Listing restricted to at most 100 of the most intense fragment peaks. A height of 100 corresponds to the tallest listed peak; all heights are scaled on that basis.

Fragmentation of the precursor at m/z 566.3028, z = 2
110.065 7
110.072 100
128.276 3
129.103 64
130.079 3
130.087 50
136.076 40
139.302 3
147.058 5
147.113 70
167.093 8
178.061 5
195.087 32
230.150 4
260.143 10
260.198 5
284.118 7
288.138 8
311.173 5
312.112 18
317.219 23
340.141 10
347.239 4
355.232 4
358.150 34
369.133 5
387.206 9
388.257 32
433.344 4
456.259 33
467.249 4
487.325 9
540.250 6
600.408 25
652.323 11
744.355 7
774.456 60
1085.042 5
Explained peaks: 110.072: imm H | 129.103: y1-H2O | 130.087: y1-NH3 | 136.076: imm Y | 147.113: y1 | 167.093: internal-GH-CO | 195.087: internal-GH | 260.143: internal-C[Propionamide]L-CO | 260.198: y2 | 284.118: internal-HC[Propionamide]-CO | 288.138: internal-C[Propionamide]L | 312.112: internal-HC[Propionamide] | 317.219: y3 | 340.141: b3-H2O | 358.150: b3 | 369.133: internal-GHC[Propionamide] | 387.206: internal-C[Propionamide]LV | 388.257: y4 | 456.259: y8^2 | 487.325: y5 | 600.408: y6 | 744.355: b6 | 774.456: y7
Peptide call: YGHC[Propionamide]LVAGLK (prob. 90%)
Modified residues: propionamide on C4; Elemental formula: C51H82N14O13S; Calculated mass: 1130.5906 Da; Intensity explained: 90%; Precursor neutral mass: 1130.591 Da; Order not fixed by the main ion series: Y1-G2

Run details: The sample under study is from Arabidopsis thaliana. The study examines how abscisic acid signalling regulates mRNA translation efficiency in Arabidopsis through the RNA-binding proteins GRP7 and GRP8. In this proteomics part, FLAG-tagged ribosomal protein eL18 was immunoprecipitated from transgenic seedlings to identify ribosome-associated proteins, with wild-type Col-0 seedlings as the negative control. Sample conditions: material: seedlings, 3 days old; strain: Col-0; genotype: pACTIN2::FLAG-eL18y transgenic; extract: anti-FLAG immunoprecipitate; method: in-gel digest, nanoLC-MS/MS Q Exactive. Peptides were generated by digestion with trypsin. How were the ions fragmented? By HCD.